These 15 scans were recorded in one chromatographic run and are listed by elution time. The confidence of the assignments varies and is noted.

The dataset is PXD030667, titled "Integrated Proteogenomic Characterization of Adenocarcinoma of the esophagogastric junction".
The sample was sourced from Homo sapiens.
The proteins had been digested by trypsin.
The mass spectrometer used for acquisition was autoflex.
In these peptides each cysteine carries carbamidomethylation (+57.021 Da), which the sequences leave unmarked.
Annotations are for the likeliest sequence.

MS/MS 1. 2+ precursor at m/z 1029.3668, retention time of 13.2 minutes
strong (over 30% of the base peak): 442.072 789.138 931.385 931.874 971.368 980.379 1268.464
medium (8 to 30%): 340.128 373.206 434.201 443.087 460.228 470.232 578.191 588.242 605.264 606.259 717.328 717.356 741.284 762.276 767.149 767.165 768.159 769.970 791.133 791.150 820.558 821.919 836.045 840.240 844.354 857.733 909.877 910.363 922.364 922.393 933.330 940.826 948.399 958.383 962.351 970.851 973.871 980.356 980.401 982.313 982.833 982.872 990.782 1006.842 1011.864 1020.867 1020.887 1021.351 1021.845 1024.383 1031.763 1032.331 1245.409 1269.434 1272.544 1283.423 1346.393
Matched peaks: 980.379 (p-H3PO4 2+), 605.264 (b5), 588.242 (b5-NH3), 373.206 (y3), 717.328 (y6), 1020.867 (p-NH3 2+)
Proposed peptide: MSEKETS[Phospho]S[Phospho]GEDQESEPK 0.15; else MSEKET[Phospho]S[Phospho]SGEDQESEPK 0.15; else MSEKETS[Phospho]SGEDQES[Phospho]EPK 0.10; else MSEKETSS[Phospho]GEDQES[Phospho]EPK 0.10
Localization is not certain.

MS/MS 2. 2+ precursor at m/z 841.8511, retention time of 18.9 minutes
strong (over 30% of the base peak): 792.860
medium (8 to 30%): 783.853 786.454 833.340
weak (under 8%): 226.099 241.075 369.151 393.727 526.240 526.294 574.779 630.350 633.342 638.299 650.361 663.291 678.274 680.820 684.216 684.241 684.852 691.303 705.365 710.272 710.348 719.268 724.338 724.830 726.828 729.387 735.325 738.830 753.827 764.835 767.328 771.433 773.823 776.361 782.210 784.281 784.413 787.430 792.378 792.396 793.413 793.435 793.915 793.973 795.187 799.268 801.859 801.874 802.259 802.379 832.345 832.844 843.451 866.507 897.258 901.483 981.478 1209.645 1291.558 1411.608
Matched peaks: 792.860 (p-H3PO4 2+), 833.340 (p-NH3 2+), 786.454 (y7), 799.268 (b8-H3PO4), 832.844 (p-H2O 2+), 684.241 (b7-H3PO4), 369.151 (b4), 393.727 (y7 2+), 782.210 (b7), 724.338 (y14-H3PO4 2+), 680.820 (y13-H3PO4 2+), 630.350 (y6), 901.483 (y8), 710.272 (b13-H2O 2+), 897.258 (b8), 719.268 (b13 2+)
Proposed peptide: HSSGS[Phospho]MDDRPSLSAR 0.90; else HSS[Phospho]GSMDDRPSLSAR 0.05
Localization is not certain.
Modified residues: phosphorylation on S5; Chemical formula: C62H104N23O28PS; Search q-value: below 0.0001; From protein: Small G protein signaling modulator 1 (SGSM1, Q2NKQ1)

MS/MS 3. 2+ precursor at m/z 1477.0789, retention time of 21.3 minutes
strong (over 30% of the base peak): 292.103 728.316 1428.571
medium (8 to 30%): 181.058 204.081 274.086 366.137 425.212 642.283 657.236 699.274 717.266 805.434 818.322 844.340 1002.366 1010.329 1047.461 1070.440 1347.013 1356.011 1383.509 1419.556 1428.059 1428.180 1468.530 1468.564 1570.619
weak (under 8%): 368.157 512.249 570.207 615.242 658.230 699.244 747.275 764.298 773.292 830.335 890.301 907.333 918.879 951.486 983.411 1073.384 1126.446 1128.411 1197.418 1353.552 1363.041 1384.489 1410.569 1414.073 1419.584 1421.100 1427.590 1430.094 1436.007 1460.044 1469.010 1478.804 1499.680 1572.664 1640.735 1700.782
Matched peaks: 728.316 (y6), 1428.059 (p-H3PO4 2+), 1468.564 (p-NH3 2+), 818.322 (b7), 425.212 (y3), 1383.509 (y12), 1570.619 (b14), 717.266 (b6), 1419.556 (y25 2+), 1010.329 (y8), 1347.013 (y24-NH3 2+), 1002.366 (b9-H2O), 1073.384 (b10-H2O), 570.207 (b5-H2O), 983.411 (y9-H3PO4), 1410.569 (y25-H2O 2+), 699.244 (b6-H2O), 512.249 (y4)
Proposed peptide: DQSEQETSDADQHVTSNAS[Phospho]DSESSYR 0.50; else DQSEQETSDADQHVTS[Phospho]NASDSESSYR 0.25; else DQSEQETSDADQHVT[Phospho]SNASDSESSYR 0.10
Localization is not certain.
From protein: Isoform 2 of Disks large homolog 1 (DLG1, Q12959-2)

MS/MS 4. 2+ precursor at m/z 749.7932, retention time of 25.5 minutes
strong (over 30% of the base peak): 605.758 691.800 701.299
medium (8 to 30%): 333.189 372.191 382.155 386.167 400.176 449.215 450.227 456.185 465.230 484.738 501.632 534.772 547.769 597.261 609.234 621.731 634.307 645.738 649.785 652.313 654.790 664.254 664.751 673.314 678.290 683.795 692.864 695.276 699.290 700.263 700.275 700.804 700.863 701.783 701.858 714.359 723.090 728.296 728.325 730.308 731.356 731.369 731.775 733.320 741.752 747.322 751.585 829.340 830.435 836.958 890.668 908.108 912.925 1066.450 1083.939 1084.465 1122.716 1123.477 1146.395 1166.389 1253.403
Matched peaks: 701.299 (p-H3PO4 2+ isotope), 728.296 (y6), 700.804 (p-H3PO4 2+), 673.314 (b8-H3PO4), 1084.465 (y10-H3PO4), 333.189 (y3), 386.167 (b5-H3PO4), 829.340 (y7), 1166.389 (b11), 731.369 (y7-H3PO4), 830.435 (y8-H3PO4)
Proposed peptide: TASGS[Phospho]SVTS[Phospho]LDGTR 0.45; else TASGSS[Phospho]VTS[Phospho]LDGTR 0.30; else T[Phospho]ASGSSVTS[Phospho]LDGTR 0.05
Localization is not certain.

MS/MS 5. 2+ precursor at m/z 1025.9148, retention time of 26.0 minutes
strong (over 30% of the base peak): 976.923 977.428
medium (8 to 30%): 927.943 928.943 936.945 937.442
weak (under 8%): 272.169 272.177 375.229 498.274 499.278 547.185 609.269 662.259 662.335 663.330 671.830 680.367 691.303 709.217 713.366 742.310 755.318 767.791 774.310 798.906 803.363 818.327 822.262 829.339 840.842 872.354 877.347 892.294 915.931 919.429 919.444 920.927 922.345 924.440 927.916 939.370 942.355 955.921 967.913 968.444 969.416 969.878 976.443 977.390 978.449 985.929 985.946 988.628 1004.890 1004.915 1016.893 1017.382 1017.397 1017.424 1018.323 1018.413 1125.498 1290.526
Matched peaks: 977.428 (p-H3PO4 2+ isotope), 976.923 (p-H3PO4 2+), 1017.397 (p-NH3 2+), 1018.413 (y8-H2O), 498.274 (y4), 939.370 (y15-NH3 2+), 1016.893 (p-H2O 2+), 272.169 (y2), 680.367 (y6-H3PO4), 662.335 (b5), 829.339 (b6)
Proposed peptide: RRFSDS[Phospho]EGEET[Phospho]VPEPR 0.60; else RRFS[Phospho]DSEGEET[Phospho]VPEPR 0.25
Localization is not certain.
From protein: Battenin (CLN3, Q13286)

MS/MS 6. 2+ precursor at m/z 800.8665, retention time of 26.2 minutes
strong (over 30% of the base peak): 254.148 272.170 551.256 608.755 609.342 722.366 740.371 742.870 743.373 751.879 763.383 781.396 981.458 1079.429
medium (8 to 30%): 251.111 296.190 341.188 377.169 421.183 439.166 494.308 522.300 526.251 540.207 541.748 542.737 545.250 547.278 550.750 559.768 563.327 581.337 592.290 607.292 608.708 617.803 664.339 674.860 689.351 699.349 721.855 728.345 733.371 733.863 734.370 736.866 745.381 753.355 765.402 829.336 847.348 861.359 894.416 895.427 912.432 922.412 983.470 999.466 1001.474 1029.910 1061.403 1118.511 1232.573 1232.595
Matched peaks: 981.458 (y9-H3PO4), 272.170 (y2), 763.383 (y7-H3PO4), 751.879 (p-H3PO4 2+), 740.371 (b7), 1079.429 (y9), 722.366 (b7-H2O), 608.755 (y10 2+), 254.148 (b3-H2O), 522.300 (b5), 861.359 (y7), 494.308 (a5), 1118.511 (y10-H3PO4), 894.416 (y8-H3PO4), 341.188 (y3-H3PO4), 439.166 (y3)
Proposed peptide: ASLLHSMPTHSS[Phospho]PR 0.80

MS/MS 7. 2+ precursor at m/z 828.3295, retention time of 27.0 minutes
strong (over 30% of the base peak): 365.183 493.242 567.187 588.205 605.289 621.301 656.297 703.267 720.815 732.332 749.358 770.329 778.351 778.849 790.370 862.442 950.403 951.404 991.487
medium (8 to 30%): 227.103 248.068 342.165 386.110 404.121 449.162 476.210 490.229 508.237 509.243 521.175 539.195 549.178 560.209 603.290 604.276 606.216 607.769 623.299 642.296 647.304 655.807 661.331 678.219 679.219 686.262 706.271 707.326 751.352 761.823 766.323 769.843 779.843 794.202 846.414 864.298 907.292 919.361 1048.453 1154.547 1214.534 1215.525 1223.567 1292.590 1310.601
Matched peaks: 621.301 (y5), 862.442 (y7), 749.358 (y6), 991.487 (y8), 567.187 (b5-H3PO4), 732.332 (y6-NH3), 365.183 (y3), 493.242 (y4), 794.202 (b6), 1154.547 (y9), 248.068 (b2), 1310.601 (y11-H3PO4), 1223.567 (y10-H3PO4), 603.290 (y5-H2O), 604.276 (y5-NH3), 655.807 (y11-H3PO4 2+), 476.210 (y4-NH3), 907.292 (b7), 404.121 (b4-H3PO4)
Proposed peptide: SCSS[Phospho]YELQQQSMK 0.80; else SCS[Phospho]SYELQQQSMK 0.15
Localization is not certain.
From protein: Muscarinic acetylcholine receptor M3 (CHRM3, P20309)

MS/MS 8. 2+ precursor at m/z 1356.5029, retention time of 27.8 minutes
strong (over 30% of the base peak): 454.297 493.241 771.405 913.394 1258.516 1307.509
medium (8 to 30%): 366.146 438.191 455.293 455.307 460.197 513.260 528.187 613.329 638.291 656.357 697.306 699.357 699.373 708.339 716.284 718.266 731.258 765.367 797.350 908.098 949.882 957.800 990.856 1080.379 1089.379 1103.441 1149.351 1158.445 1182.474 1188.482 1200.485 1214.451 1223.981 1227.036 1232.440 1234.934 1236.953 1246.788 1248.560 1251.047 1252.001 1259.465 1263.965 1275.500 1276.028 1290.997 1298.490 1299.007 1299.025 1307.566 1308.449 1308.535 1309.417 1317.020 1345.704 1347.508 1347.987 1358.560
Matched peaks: 1307.509 (p-H3PO4 2+), 913.394 (y9), 493.241 (y5), 1347.987 (p-NH3 2+), 699.373 (b7-H3PO4), 1347.508 (p-H2O 2+), 1182.474 (y12-H2O), 797.350 (b7), 513.260 (b5-H3PO4), 1214.451 (y24-H2O 2+), 1200.485 (y12)
Proposed peptide: S[Phospho]VSKESVASM[Oxidation]GADS[Phospho]GDDFASDGSSSR 0.25; else S[Phospho]VSKESVAS[Phospho]M[Oxidation]GADSGDDFASDGSSSR 0.20
Localization is not certain.

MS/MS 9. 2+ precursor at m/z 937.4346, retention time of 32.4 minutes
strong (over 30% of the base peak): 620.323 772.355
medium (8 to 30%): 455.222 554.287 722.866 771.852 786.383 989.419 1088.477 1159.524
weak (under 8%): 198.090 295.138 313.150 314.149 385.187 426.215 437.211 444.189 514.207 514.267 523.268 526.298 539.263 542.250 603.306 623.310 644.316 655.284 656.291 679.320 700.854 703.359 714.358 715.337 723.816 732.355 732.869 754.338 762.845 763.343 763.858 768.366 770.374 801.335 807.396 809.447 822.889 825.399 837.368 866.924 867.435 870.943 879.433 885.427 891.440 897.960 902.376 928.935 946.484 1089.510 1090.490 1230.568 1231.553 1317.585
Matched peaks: 620.323 (y5), 772.355 (y14 2+ isotope), 771.852 (y14 2+), 989.419 (y8), 554.287 (int. PQSAAV), 455.222 (int. PQSAA), 1088.477 (y9), 722.866 (y14-H3PO4 2+), 1159.524 (y10), 786.383 (b8), 1230.568 (y11), 891.440 (y8-H3PO4), 313.150 (int. PQS), 837.368 (y15 2+), 295.138 (int. PQS-H2O), 768.366 (b8-H2O), 867.435 (b9-H2O), 523.268 (y4), 603.306 (y5-NH3), 703.359 (y6-H3PO4), 314.149 (b3-H2O), 1317.585 (y12), 763.343 (y14-NH3 2+), 539.263 (b5-H2O), 715.337 (b7), 902.376 (y7), 801.335 (y6), 762.845 (y14-H2O 2+), 644.316 (b6), 885.427 (b9), 426.215 (y3), 444.189 (int. SMPQ), 928.935 (p-NH3 2+)
Proposed peptide: LSMPQSAAVSTT[Phospho]PPHNR 0.99
Modified residues: phosphorylation on T12; Chemical formula: C75H125N24O28PS; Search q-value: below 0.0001; From protein: Ral GTPase-activating protein subunit beta (RALGAPB, Q86X10)

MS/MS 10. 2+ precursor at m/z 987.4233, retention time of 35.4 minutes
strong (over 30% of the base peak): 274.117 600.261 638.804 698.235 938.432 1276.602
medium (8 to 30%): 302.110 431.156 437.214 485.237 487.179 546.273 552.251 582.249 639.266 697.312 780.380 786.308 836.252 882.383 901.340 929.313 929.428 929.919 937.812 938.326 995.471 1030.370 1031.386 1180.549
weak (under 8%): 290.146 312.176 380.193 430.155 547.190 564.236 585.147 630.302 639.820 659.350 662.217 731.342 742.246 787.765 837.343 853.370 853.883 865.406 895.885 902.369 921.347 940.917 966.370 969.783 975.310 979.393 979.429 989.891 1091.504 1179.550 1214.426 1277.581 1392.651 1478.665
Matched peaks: 938.432 (p-H3PO4 2+), 698.235 (b7), 638.804 (y11 2+), 1276.602 (y11), 600.261 (b7-H3PO4), 780.380 (y6), 546.273 (y4), 995.471 (y8), 697.312 (b8-H3PO4), 485.237 (b6-H3PO4), 853.370 (y16-H3PO4 2+), 630.302 (y11-NH3 2+), 1179.550 (y10), 312.176 (y2), 1478.665 (y13), 902.369 (y16 2+)
Proposed peptide: LGGS[Phospho]TSDPPSSQSFSFHR 0.55; else LGGST[Phospho]SDPPSSQSFSFHR 0.30; else LGGSTS[Phospho]DPPSSQSFSFHR 0.10
Localization is not certain.
From protein: Beta-1-syntrophin (SNTB1, Q13884)

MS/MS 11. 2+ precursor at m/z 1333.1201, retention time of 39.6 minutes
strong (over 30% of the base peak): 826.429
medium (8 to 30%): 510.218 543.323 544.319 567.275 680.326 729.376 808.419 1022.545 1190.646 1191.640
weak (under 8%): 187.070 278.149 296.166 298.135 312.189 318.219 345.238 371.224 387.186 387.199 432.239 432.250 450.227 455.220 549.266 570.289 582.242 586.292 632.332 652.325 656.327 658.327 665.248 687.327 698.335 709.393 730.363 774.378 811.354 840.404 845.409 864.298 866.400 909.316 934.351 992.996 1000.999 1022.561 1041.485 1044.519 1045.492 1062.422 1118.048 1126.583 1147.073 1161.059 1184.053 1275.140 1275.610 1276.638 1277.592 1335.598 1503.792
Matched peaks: 826.429 (y8), 567.275 (b6-H3PO4), 510.218 (int. PPAED), 1022.545 (y10), 808.419 (y8-H2O), 729.376 (y7), 1190.646 (y12), 665.248 (b6), 632.332 (y6), 934.351 (b9), 1000.999 (y20 2+), 432.250 (y4), 387.186 (int. TPST)
Proposed peptide: T[Phospho]PTPSTPGDTQPNTPAPVPPAEDGIK 0.45; else TPTPST[Phospho]PGDTQPNTPAPVPPAEDGIK 0.20; else TPT[Phospho]PSTPGDTQPNTPAPVPPAEDGIK 0.10; else TPTPS[Phospho]TPGDTQPNTPAPVPPAEDGIK 0.10
Localization is not certain.
From protein: Chromodomain-helicase-DNA-binding protein 4 (CHD4, Q14839)

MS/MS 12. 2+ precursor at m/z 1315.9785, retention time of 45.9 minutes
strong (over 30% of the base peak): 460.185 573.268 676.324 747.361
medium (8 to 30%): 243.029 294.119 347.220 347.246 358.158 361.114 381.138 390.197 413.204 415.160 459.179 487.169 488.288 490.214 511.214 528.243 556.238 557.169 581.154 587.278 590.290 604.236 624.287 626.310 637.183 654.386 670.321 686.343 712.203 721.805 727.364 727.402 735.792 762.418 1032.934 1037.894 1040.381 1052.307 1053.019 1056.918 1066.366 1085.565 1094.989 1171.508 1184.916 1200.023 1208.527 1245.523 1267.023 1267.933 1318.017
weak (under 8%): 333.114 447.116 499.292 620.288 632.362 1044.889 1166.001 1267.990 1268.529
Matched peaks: 676.324 (y6), 573.268 (b5), 460.185 (b4), 747.361 (y7), 361.114 (b3), 390.197 (y3), 556.238 (b5-NH3)
Proposed peptide: DNMVLIDSDDES[Phospho]DS[Phospho]GMASQADQK 0.50; else DNMVLIDS[Phospho]DDESDS[Phospho]GMASQADQK 0.20; else DNMVLIDS[Phospho]DDES[Phospho]DSGMASQADQK 0.20
Localization is not certain.
From protein: Anaphase-promoting complex subunit 2 (ANAPC2, Q9UJX6)

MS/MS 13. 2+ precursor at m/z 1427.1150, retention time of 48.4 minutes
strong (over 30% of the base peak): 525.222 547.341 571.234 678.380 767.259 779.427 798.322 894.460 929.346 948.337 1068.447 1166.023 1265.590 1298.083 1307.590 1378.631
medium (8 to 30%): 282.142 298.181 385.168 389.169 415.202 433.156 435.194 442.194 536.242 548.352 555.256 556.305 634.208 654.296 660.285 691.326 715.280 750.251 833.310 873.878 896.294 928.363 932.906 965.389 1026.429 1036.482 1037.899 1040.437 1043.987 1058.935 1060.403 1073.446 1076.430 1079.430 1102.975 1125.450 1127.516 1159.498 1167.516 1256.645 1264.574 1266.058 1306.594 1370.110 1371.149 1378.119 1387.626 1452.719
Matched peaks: 779.427 (y7), 798.322 (b8-H3PO4), 1378.631 (p-H3PO4 2+ isotope), 547.341 (y5), 678.380 (y6), 894.460 (y8), 767.259 (b7), 571.234 (int. PTQDE), 929.346 (b9-H3PO4), 1264.574 (y23 2+), 1378.119 (p-H3PO4 2+), 1306.594 (y24-NH3 2+), 1060.403 (b10-H3PO4), 1452.719 (y14), 1037.899 (b19 2+), 634.208 (b6-H2O), 1079.430 (b20-H2O 2+), 442.194 (int. PTQD), 1043.987 (y19 2+), 896.294 (b8)
Proposed peptide: S[Phospho]GTPTQDEMMDKPTSSSVDTMSLLSK 0.70; else SGT[Phospho]PTQDEMMDKPTSSSVDTMSLLSK 0.20
Localization is not certain.
From protein: Regulation of nuclear pre-mRNA domain-containing protein 2 (RPRD2, Q5VT52)

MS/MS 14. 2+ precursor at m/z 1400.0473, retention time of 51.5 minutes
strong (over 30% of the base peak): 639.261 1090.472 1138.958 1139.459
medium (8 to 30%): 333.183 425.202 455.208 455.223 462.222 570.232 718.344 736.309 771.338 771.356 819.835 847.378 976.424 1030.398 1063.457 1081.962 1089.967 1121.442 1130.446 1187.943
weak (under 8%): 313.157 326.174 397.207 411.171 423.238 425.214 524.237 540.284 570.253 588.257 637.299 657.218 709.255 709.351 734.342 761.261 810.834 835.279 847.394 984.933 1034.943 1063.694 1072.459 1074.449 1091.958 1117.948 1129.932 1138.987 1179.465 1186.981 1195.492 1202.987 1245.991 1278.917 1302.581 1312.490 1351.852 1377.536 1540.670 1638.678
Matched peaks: 1139.459 (y20-H3PO4 2+ isotope), 1138.958 (y20-H3PO4 2+), 1187.943 (y20 2+), 462.222 (y4), 718.344 (y6), 819.835 (y14 2+), 425.202 (b4), 1063.457 (y9), 976.424 (y8), 333.183 (y3), 455.208 (int. PDLE), 397.207 (a4), 1540.670 (y14-H3PO4), 1195.492 (y21-H3PO4 2+), 847.394 (y7), 810.834 (y14-H2O 2+), 1638.678 (y14)
Proposed peptide: [Gln->pyro-Glu]-QEAIPDLEDS[Phospho]PPVS[Phospho]DSEEQQESAR 0.80; else [Gln->pyro-Glu]-QEAIPDLEDS[Phospho]PPVSDS[Phospho]EEQQESAR 0.10
Localization is not certain.
From protein: Death-inducer obliterator 1 (DIDO1, Q9BTC0)

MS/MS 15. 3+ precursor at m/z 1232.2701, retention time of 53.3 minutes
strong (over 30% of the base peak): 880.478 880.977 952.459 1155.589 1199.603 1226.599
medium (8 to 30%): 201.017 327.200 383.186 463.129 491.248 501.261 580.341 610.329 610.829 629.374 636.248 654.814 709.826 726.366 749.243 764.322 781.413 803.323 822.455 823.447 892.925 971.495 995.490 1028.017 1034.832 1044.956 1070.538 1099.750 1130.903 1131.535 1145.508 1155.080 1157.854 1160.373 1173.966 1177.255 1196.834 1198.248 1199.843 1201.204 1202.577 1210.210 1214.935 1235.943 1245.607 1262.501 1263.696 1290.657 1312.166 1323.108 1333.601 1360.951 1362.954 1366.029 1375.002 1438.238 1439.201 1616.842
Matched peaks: 1199.603 (p-H3PO4 3+), 1226.599 (p-NH3 3+), 880.977 (y18 2+ isotope), 880.478 (y18 2+), 781.413 (y16 2+), 823.447 (y17-NH3 2+), 610.829 (y12 2+ isotope), 1155.080 (y23 2+), 822.455 (y7), 1616.842 (y33 2+), 610.329 (y12 2+), 1145.508 (b23 2+), 1312.166 (y27 2+), 463.129 (b4)
Proposed peptide: AHSS[Phospho]PASLQLGAVSPGTLT[Phospho]PTGVVSGPAATPTAQHLR 0.25; else AHSS[Phospho]PASLQLGAVS[Phospho]PGTLTPTGVVSGPAATPTAQHLR 0.10; else AHSS[Phospho]PASLQLGAVSPGT[Phospho]LTPTGVVSGPAATPTAQHLR 0.05
Localization is not certain.